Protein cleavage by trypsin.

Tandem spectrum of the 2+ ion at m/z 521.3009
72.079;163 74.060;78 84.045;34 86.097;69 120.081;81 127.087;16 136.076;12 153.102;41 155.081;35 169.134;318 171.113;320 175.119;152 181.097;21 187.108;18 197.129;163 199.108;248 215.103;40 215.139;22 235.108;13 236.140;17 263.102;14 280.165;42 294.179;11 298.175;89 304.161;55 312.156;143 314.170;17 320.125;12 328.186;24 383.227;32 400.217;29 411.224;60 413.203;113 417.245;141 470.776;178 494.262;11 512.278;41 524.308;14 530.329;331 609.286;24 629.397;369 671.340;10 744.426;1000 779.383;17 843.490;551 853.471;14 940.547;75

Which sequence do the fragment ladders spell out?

Since the precursor at m/z 521.3009 has charge 2+, its neutral mass is 1040.587 Da.

y series, C-terminal residue first, counted from water plus a proton (19.018):
y1 175.119: +156.101 = R
y2 304.161: +129.042 = E
y3 417.245: +113.084 = L/I
y4 530.329: +113.084 = L/I
y5 629.397: +99.068 = V
y6 744.426: +115.029 = D
y7 843.490: +99.064 = V
y8 940.547: +97.057 = P
Gap from the last y ion to MH+: 101.05 = T

The b series goes from the N-terminus, and its starting value is a proton (1.007):
b2 199.108: +198.101 = maybe P + T; order not shown
b3 298.175: +99.067 = V
b4 413.203: +115.028 = D

The peptide assignment is TPVDVILER, for which the calculated mass is 1040.587 Da. These steps cannot tell L from I.

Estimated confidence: near certain
Explained peaks: 72.079 imm(V), 74.060 a1, 84.045 imm(E-H2O), 86.097 imm(L/I), 169.134 internal PV-CO, 171.113 a2, 175.119 y1, 181.097 b2-H2O, 187.108 internal VD-CO, 197.129 internal PV, 199.108 b2, 215.103 internal VD, 280.165 b3-H2O, 298.175 b3, 304.161 y2, 312.156 internal PVD, 314.170 internal VDV, 328.186 internal DVI, 400.217 y3-NH3, 411.224 internal PVDV, 413.203 b4, 417.245 y3, 470.776 y8 2+, 494.262 b5-H2O, 524.308 internal PVDVI, 530.329 y4, 629.397 y5, 744.426 y6, 843.490 y7, 940.547 y8